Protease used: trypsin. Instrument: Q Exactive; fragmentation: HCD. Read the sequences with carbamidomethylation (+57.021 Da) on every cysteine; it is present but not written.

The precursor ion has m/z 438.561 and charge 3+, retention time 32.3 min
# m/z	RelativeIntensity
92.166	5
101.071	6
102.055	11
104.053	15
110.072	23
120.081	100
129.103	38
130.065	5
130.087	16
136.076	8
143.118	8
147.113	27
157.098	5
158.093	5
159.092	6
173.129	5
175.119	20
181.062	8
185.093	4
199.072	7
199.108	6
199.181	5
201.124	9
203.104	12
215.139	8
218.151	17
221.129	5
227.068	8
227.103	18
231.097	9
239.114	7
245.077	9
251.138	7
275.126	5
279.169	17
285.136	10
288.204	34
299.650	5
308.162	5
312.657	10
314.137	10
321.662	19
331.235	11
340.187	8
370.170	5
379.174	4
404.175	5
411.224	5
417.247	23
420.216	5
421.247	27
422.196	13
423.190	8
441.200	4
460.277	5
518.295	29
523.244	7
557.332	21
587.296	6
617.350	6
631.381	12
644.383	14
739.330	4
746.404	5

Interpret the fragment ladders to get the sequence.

The precursor's neutral mass is 1312.661 Da, given m/z 438.561 and charge 3+.

y ions in order from the C-terminus, measured from water plus a proton (19.018):
y1 147.113: +128.095 = K
y2 218.151: +71.038 = A
y3 331.235: +113.084 = L/I
y4 460.277: +129.042 = E
y5 557.332: +97.055 = P
Gap between the last y ion and the whole peptide (MH+): 756.34 = residues not identified by this step

b series, N-terminal residue first, counted from a proton (1.007):
b2 285.136: +284.129 = a gap, perhaps F + H
b3 422.196: +137.060 = H
b4 523.244: +101.048 = T

Between the cleavages of b 523.244 and y 557.332, by the precursor mass: 234.10 = a gap, perhaps A + Y, or F + S, or H + P

Together the steps give <gap 284.129>HT<gap 234.10>PELAK, with each open stretch written as its mass. Each L may be isoleucine.

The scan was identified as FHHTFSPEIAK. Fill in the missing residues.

FH weighs 284.127, for the gap of 284.129.
FS weighs 234.100, for the gap of 234.10.
The whole peptide comes to 1312.656 Da, against 1312.661 measured.

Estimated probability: 99%
Matched peaks:
102.055,imm. E
110.072,imm. H
120.081,imm. F
129.103,y1-H2O
130.087,y1-NH3
147.113,y1
201.124,y2-NH3
218.151,y2
279.169,y5^2+
285.136,b2
314.137,internal SPE
331.235,y3
340.187,internal PEI
370.170,b6-H2O^2+
379.174,b6^2+
411.224,internal PEIA
422.196,b3
460.277,y4
523.244,b4
557.332,y5
739.330,b6-H2O